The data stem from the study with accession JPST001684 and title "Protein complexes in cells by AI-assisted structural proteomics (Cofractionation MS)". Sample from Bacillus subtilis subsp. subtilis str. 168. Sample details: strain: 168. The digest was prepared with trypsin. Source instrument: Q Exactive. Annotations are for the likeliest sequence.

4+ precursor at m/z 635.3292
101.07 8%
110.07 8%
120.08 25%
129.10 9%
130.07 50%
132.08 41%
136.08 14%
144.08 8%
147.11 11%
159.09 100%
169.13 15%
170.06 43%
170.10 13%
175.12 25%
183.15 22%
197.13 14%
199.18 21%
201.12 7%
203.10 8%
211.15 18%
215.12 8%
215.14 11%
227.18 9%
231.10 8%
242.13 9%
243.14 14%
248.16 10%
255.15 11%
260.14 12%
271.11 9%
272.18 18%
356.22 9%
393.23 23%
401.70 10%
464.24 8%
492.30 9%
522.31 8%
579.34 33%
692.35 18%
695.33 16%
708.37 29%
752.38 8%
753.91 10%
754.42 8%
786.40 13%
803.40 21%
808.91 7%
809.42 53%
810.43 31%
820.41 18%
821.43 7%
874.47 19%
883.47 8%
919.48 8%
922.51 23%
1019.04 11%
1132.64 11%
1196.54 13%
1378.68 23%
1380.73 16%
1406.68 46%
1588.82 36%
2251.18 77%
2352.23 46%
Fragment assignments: y1 +R 175.12, y3 +FA 393.23, y4 +V 492.30, y6 +ES 708.37, y7 +T 809.42, y8 +I 922.51, y10 +PI 1132.64, y21 2251.18, y22 +T 2352.23, b11 1196.54, b13 +PL 1406.68, a2 260.14, a13 1378.68, int. VP-CO 169.13, int. PL-CO 183.15, int. VP 197.13, int. II-CO 199.18, int. TE-CO 203.10, int. PL 211.15, int. IT 215.14, int. II 227.18, int. TE 231.10, immonium Q 101.07, immonium F 120.08, immonium W 159.09
Suggested sequence: WTSQSALDLGVPLPIITESVFAR plus a calcium ion in place of two protons (+37.947 Da), site not determined - 0.40